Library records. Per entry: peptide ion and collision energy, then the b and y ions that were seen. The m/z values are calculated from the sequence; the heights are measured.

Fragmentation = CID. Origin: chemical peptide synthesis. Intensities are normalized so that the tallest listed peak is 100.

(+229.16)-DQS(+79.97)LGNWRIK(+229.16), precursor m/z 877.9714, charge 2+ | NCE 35
345.197 89 b1
376.276 67 y1
473.256 27 b2
489.360 45 y2
501.806 11 y6++
558.348 15 y7++
633.795 9 b8++
640.254 8 b3
641.847 9 y8++
645.461 28 y3
690.337 30 b9++
705.876 19 y9++
753.338 7 b4
810.360 19 b5
831.540 100 y4
924.403 22 b6
945.583 20 y5
1002.605 73 y6
1110.482 15 b7
1115.689 90 y7
1266.583 18 b8
1282.687 23 y8
1379.667 38 b9
1410.746 30 y9

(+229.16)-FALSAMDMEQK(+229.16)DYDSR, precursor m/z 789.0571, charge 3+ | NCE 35
262.151 20 y2
377.178 4 y3
448.276 4 b2
540.241 10 y4
561.360 5 b3
570.796 4 y7++
648.392 4 b4
655.268 1 y5
700.838 37 y9++
719.429 4 b5
758.351 3 y10++
850.469 3 b6
855.952 5 b11++
859.390 2 y12++
902.906 5 y13++
913.465 39 b12++
959.448 3 y14++
965.496 19 b7
994.997 9 b13++
1012.526 1 y6
1052.510 100 b14++
1096.026 6 b15++
1096.537 8 b8
1140.585 4 y7
1225.579 3 b9

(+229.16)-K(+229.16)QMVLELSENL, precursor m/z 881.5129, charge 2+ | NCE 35
529.843 8 b5++
587.428 3 b1
594.365 33 b6++
650.907 30 b7++
694.423 18 b8++
715.487 2 b2
758.944 34 b9++
815.966 100 b10++
817.430 27 y7
846.527 3 b3
945.596 6 b4
1058.680 6 b5
1187.722 8 b6
1300.806 5 b7
1387.838 2 b8
1516.881 1 b9

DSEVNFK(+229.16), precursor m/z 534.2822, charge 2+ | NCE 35
203.066 2 b2
332.109 24 b3
368.731 3 y4++
376.276 70 y1
431.177 46 b4
433.253 8 y5++
476.769 3 y6++
523.344 35 y2
545.220 8 b5
637.387 100 y3
692.289 24 b6
736.456 22 y4
865.498 1 y5

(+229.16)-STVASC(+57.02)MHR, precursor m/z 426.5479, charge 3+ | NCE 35
156.593 3 y2++
175.119 21 y1
302.128 18 y4++
312.178 38 y2
317.202 12 b1
345.644 53 y5++
381.163 53 y6++
418.250 100 b2
443.218 50 y3
481.221 9 y8++
517.318 79 b3
552.262 44 b8++
588.355 41 b4
603.249 18 y4
675.387 9 b5
690.281 32 y5
761.318 6 y6
835.418 6 b6
966.459 6 b7